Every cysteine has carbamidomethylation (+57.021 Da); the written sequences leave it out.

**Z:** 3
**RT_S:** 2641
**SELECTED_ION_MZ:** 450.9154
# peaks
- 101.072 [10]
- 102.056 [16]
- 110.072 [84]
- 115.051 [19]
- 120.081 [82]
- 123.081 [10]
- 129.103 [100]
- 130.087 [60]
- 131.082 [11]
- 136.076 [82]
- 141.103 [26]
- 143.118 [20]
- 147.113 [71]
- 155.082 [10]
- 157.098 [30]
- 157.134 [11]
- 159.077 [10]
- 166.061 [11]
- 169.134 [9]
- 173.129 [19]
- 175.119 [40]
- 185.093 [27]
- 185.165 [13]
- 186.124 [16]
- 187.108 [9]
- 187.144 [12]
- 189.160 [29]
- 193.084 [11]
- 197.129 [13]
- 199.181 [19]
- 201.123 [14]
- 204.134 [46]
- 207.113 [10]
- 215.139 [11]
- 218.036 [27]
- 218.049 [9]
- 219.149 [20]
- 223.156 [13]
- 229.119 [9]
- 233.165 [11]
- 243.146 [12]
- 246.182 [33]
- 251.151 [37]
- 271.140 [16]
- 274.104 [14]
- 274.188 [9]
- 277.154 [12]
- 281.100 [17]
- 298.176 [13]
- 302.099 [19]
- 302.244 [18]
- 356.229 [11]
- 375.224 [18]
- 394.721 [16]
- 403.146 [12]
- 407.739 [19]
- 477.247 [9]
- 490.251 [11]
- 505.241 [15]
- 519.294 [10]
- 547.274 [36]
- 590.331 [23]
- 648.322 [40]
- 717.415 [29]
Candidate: LK(gg)YALTGDEVK
Reliability: high
Close rivals: none found
Modified residues: a diglycine remnant of ubiquitin on K2
Formula: C60H99N15O20
Calculated mass: 1349.7191 Da
Precursor error: +3.9 ppm
Precursor neutral mass: 1349.724 Da
Ions assigned: 129.103: y1-H2O | 136.076: immonium Y | 147.113: y1 | 130.087: y1-NH3 | 648.322: y6 | 547.274: y5 | 246.182: y2 | 590.331: b4 | 302.099: int(GDE) | 375.224: y3 | 102.056: immonium E | 274.104: int(TGD) | 403.146: int(TGDE) | 490.251: y4 | 356.229: b2 | 519.294: b3 | 477.247: int(K(gg)YA)

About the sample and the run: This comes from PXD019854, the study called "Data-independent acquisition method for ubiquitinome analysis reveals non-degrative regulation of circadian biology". Sample species: Homo sapiens. Recorded for this sample: strain: U2OS; material: cells; treatment: MG132 (proteasome inhibitor); dose: 10 µM; time: 4 h; medium: DMEM with 10% fetal bovine serum; extract: diGly (K-ε-GG) antibody enrichment; fraction: pool P1. Cleaved with trypsin. Recorded with HCD fragmentation (instrument: Q Exactive).